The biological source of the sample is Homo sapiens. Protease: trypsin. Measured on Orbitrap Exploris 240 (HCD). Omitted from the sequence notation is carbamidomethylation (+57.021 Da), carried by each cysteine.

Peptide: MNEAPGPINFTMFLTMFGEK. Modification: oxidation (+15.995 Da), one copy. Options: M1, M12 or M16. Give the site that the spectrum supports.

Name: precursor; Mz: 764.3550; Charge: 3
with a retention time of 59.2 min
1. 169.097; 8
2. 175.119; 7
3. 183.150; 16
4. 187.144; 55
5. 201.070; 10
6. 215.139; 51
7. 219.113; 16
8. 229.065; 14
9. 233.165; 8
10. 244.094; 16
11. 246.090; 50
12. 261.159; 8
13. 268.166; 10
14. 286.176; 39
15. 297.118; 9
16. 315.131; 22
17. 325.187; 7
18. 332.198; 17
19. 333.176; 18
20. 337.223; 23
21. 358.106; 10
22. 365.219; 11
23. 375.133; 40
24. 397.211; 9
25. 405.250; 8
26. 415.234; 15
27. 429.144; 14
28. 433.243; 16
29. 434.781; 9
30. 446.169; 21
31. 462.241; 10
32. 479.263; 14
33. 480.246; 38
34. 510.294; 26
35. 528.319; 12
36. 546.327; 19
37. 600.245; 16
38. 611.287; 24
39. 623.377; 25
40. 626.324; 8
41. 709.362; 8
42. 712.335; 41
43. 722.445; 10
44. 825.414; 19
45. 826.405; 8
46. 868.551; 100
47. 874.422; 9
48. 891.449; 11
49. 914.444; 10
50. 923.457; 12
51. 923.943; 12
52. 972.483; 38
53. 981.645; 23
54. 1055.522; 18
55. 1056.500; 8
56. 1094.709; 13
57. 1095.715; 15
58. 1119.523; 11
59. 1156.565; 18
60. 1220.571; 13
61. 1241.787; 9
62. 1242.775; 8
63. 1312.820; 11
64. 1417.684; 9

The modification is on M12: MNEAPGPINFTM(ox)FLTMFGEK. Ion(s) y5 at 611.287, y6 at 712.335 and y8 at 972.483: match for M12, no match for M16. Evidence: b2 at 246.090, b3 at 375.133 and b4 at 446.169. Fits M12. Does not fit M1.

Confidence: 99%
Explained peaks: 246.09: b2, 712.34: y6, 375.13: b3, 480.25: y4, 972.48: y8, 611.29: y5, 315.13: NEA internal, 446.17: b4, 825.41: y7, 1055.52: y9-CH4SO, 1156.57: y10-CH4SO, 333.18: y3, 600.25: b6, 429.14: b4-NH3, 479.26: PGPIN internal, 229.07: b2-NH3, 1220.57: y10, 923.46: y16^2, 365.22: PGPI internal, 1119.52: y9, 891.45: y16-CH4SO^2, 268.17: GPI internal, 462.24: y4-H2O, 914.44: y16-H2O^2, 358.11: b3-NH3, 297.12: NEA-H2O internal, 1417.68: y12-CH4SO, 325.19: PIN internal